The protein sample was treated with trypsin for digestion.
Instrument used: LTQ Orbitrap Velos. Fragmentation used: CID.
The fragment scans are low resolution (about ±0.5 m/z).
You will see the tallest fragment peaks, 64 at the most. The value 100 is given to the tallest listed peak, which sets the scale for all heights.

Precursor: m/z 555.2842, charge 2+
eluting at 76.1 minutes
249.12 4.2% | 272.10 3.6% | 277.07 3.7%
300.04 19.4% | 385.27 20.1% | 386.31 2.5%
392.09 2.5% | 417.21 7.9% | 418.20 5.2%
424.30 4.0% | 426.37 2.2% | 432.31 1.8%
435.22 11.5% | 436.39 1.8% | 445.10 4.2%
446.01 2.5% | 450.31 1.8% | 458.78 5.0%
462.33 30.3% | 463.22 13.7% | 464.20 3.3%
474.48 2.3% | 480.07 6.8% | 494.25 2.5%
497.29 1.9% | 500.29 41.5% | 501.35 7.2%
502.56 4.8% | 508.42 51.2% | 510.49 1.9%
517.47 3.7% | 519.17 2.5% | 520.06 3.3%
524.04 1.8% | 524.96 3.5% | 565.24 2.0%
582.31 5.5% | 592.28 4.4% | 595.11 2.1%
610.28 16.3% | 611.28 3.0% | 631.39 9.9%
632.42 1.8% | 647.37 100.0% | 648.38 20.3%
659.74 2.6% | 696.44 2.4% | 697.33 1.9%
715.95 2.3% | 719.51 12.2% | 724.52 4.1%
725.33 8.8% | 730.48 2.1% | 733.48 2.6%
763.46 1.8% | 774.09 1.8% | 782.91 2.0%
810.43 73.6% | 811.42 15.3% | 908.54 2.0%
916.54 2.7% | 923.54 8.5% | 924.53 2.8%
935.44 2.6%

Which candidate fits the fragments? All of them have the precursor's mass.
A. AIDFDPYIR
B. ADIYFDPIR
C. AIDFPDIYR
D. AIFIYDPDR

Answer: B
Per candidate, the matched b and y ions number 6 for A, 12 for B, 6 for C and 5 for D.

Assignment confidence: confident, 99%
Labelled peaks:
mz,ion
272.10,a3
300.04,b3
385.27,y3
386.31,y3 13C
435.22,a4
462.33,y7^2
500.29,y4
501.35,y4 13C
582.31,a5
592.28,b5-H2O
610.28,b5
611.28,b5 13C
647.37,y5
648.38,y5 13C
725.33,b6
810.43,y6
811.42,y6 13C
923.54,y7
924.53,y7 13C
935.44,b8